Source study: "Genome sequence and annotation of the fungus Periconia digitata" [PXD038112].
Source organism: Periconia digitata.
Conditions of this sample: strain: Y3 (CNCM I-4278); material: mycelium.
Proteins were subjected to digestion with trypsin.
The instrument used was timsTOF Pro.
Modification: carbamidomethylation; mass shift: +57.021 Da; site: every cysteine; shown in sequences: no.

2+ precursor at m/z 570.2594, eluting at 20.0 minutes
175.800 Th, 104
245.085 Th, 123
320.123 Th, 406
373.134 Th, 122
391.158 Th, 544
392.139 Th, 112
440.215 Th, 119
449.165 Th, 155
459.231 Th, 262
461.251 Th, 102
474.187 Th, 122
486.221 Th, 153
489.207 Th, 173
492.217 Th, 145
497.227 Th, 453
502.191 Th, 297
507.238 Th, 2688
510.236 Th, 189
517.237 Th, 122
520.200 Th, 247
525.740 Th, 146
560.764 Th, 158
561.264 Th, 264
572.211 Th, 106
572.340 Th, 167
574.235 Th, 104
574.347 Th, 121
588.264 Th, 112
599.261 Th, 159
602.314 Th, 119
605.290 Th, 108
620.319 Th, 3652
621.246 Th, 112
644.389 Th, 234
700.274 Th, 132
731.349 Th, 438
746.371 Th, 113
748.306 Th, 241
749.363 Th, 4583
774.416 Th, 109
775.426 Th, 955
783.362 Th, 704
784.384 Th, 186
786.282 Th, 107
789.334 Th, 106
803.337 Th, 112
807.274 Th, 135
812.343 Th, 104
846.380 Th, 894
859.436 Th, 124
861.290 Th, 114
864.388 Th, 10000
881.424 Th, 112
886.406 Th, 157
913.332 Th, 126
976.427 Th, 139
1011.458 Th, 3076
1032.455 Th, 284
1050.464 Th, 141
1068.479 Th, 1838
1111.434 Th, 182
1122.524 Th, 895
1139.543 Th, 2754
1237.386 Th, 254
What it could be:
1. AGFDELDTSGK - 0.99
Modified residues: none; Calculated monoisotopic mass: 1138.5142 Da; Mass error: -8.8 ppm; Backbone bonds with an ion: 7 of 10; Protein's organism: Periconia digitata; Stretches of unproven order: T8-K11
Labelled peaks: 864.388 (y8+), 749.363 (y7+), 620.319 (y6+), 1011.458 (y9+), 507.238 (y5+), 1068.479 (y10+), 846.380 (y8-H2O+), 391.158 (b4+), 497.227 (y9-H2O++), 731.349 (y7-H2O+), 320.123 (internal-GFD), 502.191 (b5-H2O+), 520.200 (b5+), 748.306 (b7+), 449.165 (internal-GFDE), 525.740 (y10-H2O++), 1050.464 (y10-H2O+), 602.314 (y6-H2O+)